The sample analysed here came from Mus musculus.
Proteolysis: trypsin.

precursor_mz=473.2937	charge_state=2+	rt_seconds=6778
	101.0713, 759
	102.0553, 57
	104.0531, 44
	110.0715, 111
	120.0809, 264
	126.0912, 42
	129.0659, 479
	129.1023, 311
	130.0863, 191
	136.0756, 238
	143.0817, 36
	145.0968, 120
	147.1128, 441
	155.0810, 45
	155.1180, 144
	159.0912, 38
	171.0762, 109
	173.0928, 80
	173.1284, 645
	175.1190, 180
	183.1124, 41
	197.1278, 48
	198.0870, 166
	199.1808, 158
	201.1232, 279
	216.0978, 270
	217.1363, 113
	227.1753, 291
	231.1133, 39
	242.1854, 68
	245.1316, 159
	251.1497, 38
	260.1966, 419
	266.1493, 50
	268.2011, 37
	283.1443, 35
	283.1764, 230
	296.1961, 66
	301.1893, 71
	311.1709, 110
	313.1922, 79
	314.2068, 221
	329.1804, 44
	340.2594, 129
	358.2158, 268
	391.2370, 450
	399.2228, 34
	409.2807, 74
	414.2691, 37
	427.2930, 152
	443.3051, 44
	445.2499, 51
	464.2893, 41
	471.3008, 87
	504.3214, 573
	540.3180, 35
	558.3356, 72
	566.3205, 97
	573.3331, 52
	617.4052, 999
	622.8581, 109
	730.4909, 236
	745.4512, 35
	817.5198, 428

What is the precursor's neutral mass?
Neutral mass = 2 × (m/z − 1.00728) = 944.573 Da.

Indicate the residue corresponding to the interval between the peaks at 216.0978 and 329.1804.
Gap 113.0826: leucine or isoleucine (L/I), residue mass 113.0841.

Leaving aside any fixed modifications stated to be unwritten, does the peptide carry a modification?
No modification to report.

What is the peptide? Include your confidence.
  GASLLLMLK - 0.99

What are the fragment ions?
617.41 (y5) | 101.07 (a2) | 173.13 (internal-SL-CO) | 504.32 (y4) | 129.07 (b2) | 391.24 (y3) | 147.11 (y1) | 817.52 (y7) | 260.20 (y2) | 129.10 (y1-H2O) | 227.18 (internal-LL) | 201.12 (internal-SL) | 216.10 (b3) | 358.22 (internal-LLM) | 730.49 (y6) | 314.21 (internal-SLL) | 130.09 (y1-NH3) | 198.09 (b3-H2O) | 245.13 (internal-LM) | 199.18 (internal-LL-CO) | 427.29 (internal-SLLL) | 340.26 (internal-LLL) | 217.14 (internal-LM-CO) | 311.17 (b4-H2O) | 471.30 (internal-LLLM) | 301.19 (a4) | 242.19 (y2-H2O) | 296.20 (internal-SLL-H2O) | 104.05 (immonium M) | 329.18 (b4) | 464.29 (p-H2O^2) | 183.11 (internal-SL-H2O)

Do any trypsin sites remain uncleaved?
Missed cleavages: none.